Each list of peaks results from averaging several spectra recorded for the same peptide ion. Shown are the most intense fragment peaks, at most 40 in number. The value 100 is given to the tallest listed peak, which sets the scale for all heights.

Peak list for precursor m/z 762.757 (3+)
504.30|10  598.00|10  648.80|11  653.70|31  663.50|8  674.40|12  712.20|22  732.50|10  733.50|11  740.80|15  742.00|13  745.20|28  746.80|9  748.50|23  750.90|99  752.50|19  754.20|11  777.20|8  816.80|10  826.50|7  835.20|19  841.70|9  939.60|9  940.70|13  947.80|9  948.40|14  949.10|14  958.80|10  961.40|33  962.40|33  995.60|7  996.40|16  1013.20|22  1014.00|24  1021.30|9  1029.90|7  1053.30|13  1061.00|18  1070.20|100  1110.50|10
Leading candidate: VTPLLESWALSQVAGMPVFLK
Probability correct: 0.60
Close rivals: none
Assignments:
504.30|10[?]  598.00|10[?]  648.80|11[?]  653.70|31[b6]  663.50|8[b12 2+]  674.40|12[?]  712.20|22[?]  732.50|10[?]  733.50|11[?]  740.80|15[?]  742.00|13[?]  745.20|28[?]  746.80|9[?]  748.50|23[b14 2+]  750.90|99[?]  752.50|19[?]  754.20|11[?]  777.20|8[b15 2+]  816.80|10[?]  826.50|7[?]  835.20|19[?]  841.70|9[?]  939.60|9[?]  940.70|13[b18 2+]  947.80|9[?]  948.40|14[?]  949.10|14[?]  958.80|10[?]  961.40|33[y9]  962.40|33[?]  995.60|7[?]  996.40|16[?]  1013.20|22[?]  1014.00|24[b19 2+]  1021.30|9[?]  1029.90|7[?]  1053.30|13[?]  1061.00|18[?]  1070.20|100[?]  1110.50|10[b10]

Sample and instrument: Sample origin: Rattus norvegicus. Frag. method: CID. Fragment m/z values are accurate only to about 0.5.